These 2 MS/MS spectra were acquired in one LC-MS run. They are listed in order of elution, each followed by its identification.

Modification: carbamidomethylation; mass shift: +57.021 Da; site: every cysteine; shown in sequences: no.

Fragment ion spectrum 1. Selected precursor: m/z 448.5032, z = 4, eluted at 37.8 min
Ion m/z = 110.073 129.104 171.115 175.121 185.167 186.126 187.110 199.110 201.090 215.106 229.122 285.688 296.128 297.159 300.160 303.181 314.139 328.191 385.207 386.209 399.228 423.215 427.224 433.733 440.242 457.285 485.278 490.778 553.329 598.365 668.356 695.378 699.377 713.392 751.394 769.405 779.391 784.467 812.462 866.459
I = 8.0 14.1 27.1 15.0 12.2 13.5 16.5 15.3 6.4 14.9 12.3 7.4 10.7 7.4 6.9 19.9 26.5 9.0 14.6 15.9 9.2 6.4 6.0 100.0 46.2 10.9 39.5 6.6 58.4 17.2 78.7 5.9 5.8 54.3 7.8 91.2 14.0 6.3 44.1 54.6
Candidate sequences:
1. GKEAVLDVIPTDIHQR	99%
Fragment ions: 110.073 [imm. H], 171.115 [internal-AV], 175.121 [y1], 186.126 [b2], 187.110 [internal-DV-CO], 199.110 [internal-PT], 201.090 [internal-EA], 215.106 [internal-DV], 229.122 [internal-LD], 296.128 [internal-PTD-H2O], 297.159 [b3-H2O], 300.160 [internal-EAV], 303.181 [y2], 314.139 [internal-PTD], 328.191 [internal-VLD], 385.207 [y6++], 386.209 [b4], 399.228 [internal-AVLD], 423.215 [y3-NH3], 427.224 [internal-IPTD], 433.733 [y7++], 440.242 [y3], 457.285 [a5], 485.278 [b5], 553.329 [y4], 598.365 [b6], 668.356 [y5], 695.378 [b7-H2O], 713.392 [b7], 751.394 [y6-H2O], 769.405 [y6], 784.467 [a8], 812.462 [b8], 866.459 [y7]

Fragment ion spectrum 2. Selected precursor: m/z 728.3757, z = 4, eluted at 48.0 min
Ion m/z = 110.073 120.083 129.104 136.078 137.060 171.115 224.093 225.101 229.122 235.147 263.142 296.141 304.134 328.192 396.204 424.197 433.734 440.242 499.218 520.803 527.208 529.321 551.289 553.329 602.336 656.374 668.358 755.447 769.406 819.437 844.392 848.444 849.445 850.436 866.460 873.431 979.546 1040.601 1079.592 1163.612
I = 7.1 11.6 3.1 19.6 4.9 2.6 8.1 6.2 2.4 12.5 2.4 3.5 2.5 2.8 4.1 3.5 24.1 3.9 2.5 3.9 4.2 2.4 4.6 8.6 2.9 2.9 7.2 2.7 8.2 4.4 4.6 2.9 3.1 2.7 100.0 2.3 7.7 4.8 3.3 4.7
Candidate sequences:
1. [+43.0058]-VMEKAGGMATTGKEAVLDVIPTDIHQR	90%
Fragment ions: 110.073 [imm. H], 171.115 [internal-AV], 229.122 [internal-LD], 328.192 [internal-VLD], 424.197 [b8++], 433.734 [y7++], 440.242 [y3], 553.329 [y4], 668.358 [y5], 769.406 [y6], 848.444 [y7-H2O], 849.445 [y7-H2O isotope], 850.436 [b17-H2O++], 866.460 [y7], 979.546 [y8]

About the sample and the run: Derived from Homo sapiens. Acquired with HCD fragmentation.